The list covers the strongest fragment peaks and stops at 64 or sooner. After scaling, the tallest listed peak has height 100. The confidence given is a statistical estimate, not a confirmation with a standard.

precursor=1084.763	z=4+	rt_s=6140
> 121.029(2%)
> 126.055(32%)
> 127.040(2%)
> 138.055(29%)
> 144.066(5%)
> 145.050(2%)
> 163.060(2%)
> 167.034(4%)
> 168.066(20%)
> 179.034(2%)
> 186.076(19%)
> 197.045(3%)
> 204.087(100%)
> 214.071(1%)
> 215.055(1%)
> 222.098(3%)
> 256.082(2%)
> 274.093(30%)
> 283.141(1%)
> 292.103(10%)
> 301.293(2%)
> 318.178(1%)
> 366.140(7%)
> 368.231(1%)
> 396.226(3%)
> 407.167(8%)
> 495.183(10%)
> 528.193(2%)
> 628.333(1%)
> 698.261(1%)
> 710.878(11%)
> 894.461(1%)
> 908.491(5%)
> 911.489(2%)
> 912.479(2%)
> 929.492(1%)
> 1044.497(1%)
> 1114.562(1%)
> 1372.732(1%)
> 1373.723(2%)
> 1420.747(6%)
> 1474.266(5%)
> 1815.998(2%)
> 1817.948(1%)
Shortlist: none found
Measured neutral mass: 4335.023 Da

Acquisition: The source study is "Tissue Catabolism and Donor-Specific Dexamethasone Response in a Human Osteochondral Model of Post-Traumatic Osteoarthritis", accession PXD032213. The sample derives from Homo sapiens. Experimental condition: material: articular cartilage; clinical group: normal (Collins grade 0-1); treatment: no treatment; time: 21 days culture; medium: low-glucose phenol red-free DMEM. Digestion of the proteins employed trypsin. Fragmentation: HCD; instrument: Q Exactive HF-X.